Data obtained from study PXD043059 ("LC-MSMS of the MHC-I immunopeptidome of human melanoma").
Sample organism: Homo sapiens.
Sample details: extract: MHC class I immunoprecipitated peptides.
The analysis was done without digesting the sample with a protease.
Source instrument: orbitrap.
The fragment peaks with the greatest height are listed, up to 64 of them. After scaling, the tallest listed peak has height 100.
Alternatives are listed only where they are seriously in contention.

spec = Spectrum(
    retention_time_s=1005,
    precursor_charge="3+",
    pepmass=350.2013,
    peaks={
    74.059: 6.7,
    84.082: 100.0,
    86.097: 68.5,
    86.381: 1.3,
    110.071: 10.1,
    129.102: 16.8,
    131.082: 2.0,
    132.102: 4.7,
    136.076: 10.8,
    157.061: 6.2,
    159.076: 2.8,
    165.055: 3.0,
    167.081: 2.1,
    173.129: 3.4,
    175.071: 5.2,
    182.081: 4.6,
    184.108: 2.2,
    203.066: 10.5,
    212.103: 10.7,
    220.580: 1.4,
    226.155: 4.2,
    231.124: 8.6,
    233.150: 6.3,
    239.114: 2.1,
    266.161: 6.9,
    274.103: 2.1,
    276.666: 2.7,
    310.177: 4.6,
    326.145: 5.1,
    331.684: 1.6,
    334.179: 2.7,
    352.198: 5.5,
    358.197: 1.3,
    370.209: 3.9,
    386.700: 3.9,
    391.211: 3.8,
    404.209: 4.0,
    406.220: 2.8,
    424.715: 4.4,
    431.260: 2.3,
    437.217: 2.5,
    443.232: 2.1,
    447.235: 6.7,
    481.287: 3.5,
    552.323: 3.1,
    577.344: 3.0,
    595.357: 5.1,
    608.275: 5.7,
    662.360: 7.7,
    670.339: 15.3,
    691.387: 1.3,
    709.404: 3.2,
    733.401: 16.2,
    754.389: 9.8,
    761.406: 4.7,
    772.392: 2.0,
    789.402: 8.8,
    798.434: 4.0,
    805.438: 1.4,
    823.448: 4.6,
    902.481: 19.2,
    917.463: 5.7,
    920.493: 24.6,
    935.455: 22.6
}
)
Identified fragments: 132.102 is y1 +L, 233.150 is y2 +T, 370.209 is y3 +H, 595.357 is y5 +PK, 709.404 is y6 +N, 823.448 is y7 +N, 920.493 is y8 +P, 226.155 is b2 +KP, 352.198 is y3-H2O, 577.344 is y5-H2O, 691.387 is y6-H2O, 805.438 is y7-H2O, 902.481 is y8-H2O, 437.217 is b4-NH3, 662.360 is b6-NH3, 331.684 is b6-NH3^2, 798.434 is b7-H2O, 326.145 is int PNN, 74.059 is Imm-T, 84.082 is Imm-K-NH3, 86.097 is Imm-L/I, 110.071 is Imm-H
Match: KPNNPKHTL
Match probability: 0.99
Mods: none | Error: -0.4 ppm | Share of listed intensity explained: 55% | Cleavages seen: 7 of 8 | Residues the ladder does not order: P5-K6